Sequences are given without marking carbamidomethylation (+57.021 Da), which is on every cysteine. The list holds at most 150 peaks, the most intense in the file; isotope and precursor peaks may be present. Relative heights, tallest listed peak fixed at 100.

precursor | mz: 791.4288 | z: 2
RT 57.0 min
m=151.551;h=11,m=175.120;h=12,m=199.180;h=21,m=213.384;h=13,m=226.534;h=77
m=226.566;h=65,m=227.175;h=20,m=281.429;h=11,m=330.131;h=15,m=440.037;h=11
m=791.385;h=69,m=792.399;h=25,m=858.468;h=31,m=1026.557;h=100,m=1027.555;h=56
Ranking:
1. IIEEAPAPGLSSELR (confidence 90%)
Modified residues: none
Theoretical neutral mass: 1580.8410 Da
Mass error: +1.3 ppm
Backbone bonds with an ion: 4 of 14
Protein: Uncharacterized protein (FOMPIDRAFT_1038295, S8DTN6)
Protein positions: 254-268
Stretches of unproven order: E3-A5, P6-A7, P8-L14
Fragment assignments: y10 1026.557 | y10 iso1 1027.555 | y8 858.468 | a2 199.180 | b2 227.175 | EEA internal 330.131 | y1 175.120

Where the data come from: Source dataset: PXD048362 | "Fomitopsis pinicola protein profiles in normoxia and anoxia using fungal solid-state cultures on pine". The sample originates from Fomitopsis pinicola. Proteolytic enzyme: trypsin. The mass spectrometer was Orbitrap Exploris 480.